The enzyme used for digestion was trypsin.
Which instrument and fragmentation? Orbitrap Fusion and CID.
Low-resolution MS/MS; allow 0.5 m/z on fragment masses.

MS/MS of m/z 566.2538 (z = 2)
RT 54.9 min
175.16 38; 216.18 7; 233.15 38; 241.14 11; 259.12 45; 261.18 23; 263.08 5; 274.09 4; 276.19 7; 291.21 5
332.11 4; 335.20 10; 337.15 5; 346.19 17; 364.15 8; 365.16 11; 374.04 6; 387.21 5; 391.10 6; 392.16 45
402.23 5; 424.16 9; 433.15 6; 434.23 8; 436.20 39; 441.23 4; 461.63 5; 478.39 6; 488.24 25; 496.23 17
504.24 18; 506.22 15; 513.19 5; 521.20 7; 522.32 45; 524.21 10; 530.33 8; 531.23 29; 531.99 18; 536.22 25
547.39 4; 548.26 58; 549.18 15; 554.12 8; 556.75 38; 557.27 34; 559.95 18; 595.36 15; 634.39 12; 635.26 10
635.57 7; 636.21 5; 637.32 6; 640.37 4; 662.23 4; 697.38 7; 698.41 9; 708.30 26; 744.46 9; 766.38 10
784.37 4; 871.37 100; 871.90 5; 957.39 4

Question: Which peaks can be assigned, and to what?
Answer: y1 175.16 | y2 335.20 | y3 434.23 | y4 548.26 | y5 708.30 | y6 871.37 | y6++ 436.20 | b2 261.18 | b3 424.16 | b5 698.41 | b7 957.39 | y4-NH3 531.23 | a2 233.15 | precursor-H2O++ 557.27 | y4 isotope 549.18

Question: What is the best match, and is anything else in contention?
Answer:
1. FIYC(cam)NVC(cam)R (confidence 99%)

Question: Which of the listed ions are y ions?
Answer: y1, y2, y3, y4, y5 and y6.

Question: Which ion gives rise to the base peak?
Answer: m/z 871.37, ion y6, the last 6 residues (YCNVCR), charge 1+.

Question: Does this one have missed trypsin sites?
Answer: Zero.

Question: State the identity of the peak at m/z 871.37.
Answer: The peak at m/z 871.37 is the ion y6, which here means the last 6 residues (YCNVCR), charge 1+.